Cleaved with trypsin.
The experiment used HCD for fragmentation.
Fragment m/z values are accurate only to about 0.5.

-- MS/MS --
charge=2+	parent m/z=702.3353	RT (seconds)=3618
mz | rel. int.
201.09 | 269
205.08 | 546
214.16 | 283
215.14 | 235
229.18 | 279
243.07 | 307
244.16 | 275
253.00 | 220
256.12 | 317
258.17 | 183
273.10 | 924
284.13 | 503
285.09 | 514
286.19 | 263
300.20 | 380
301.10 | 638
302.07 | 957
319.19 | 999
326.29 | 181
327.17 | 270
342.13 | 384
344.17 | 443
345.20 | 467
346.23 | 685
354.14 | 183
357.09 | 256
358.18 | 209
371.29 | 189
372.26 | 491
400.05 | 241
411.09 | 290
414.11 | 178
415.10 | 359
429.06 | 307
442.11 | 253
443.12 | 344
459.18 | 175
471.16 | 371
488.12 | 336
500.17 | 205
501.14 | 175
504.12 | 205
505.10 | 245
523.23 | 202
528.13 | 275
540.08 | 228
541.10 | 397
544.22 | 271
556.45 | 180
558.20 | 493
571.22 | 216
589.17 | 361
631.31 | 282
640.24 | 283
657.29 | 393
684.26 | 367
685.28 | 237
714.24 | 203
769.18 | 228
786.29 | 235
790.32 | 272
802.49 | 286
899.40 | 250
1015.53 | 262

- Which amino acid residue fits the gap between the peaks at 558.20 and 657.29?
  The spacing comes out at 99.09. That corresponds to valine (V), residue mass 99.07.

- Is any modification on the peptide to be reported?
  None.

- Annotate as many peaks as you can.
  205.08  y1
256.12  b3-17
273.10  b3
301.10  y2-18
319.19  y2
344.17  a4
354.14  b4-18
372.26  b4
411.09  b5-18
429.06  b5
505.10  y3
558.20  b6
640.24  b7-17
657.29  b7
786.29  b8
899.40  b9

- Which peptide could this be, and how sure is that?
  - SANVGEVELWNW (high, 99%)